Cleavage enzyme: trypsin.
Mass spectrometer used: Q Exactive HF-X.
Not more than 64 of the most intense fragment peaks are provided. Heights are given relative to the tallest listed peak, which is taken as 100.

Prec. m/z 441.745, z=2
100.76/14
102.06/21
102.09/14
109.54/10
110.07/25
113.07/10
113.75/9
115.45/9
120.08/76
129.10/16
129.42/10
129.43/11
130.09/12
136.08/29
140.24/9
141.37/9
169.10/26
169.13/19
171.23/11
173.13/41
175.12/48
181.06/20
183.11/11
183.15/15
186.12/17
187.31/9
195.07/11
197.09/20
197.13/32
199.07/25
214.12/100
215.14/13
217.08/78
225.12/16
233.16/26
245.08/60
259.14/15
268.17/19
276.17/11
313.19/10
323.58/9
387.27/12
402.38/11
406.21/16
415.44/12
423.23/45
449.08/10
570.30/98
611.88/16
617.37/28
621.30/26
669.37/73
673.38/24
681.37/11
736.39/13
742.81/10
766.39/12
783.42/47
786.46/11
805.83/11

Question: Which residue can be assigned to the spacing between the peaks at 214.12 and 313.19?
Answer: The match is valine (V): gap 99.07, residue mass 99.07.

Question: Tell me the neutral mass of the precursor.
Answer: 881.475 Da, the result of (m/z minus 1.00728) times 2.

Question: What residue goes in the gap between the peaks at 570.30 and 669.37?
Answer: Gap: 99.07 | Match: valine (V) | Residue mass: 99.07

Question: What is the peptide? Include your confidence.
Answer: VNVFFTR
Chance of being right: 0.99

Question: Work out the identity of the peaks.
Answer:
175.12 y1
276.17 y2
423.23 y3
570.30 y4
669.37 y5
783.42 y6
214.12 b2
313.19 b3
259.14 y2-NH3
406.21 y3-NH3
766.39 y6-NH3
197.09 b2-NH3
186.12 a2
120.08 imm(F)

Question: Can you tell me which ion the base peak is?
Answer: At m/z 214.12 the ion is b2, which denotes the first 2 residues (VN), charge 1+.

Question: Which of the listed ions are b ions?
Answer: b2 and b3.

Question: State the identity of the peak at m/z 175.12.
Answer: m/z 175.12 is labelled y1, which refers to the last residue (R), charge 1+.

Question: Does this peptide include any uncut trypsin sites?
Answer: None.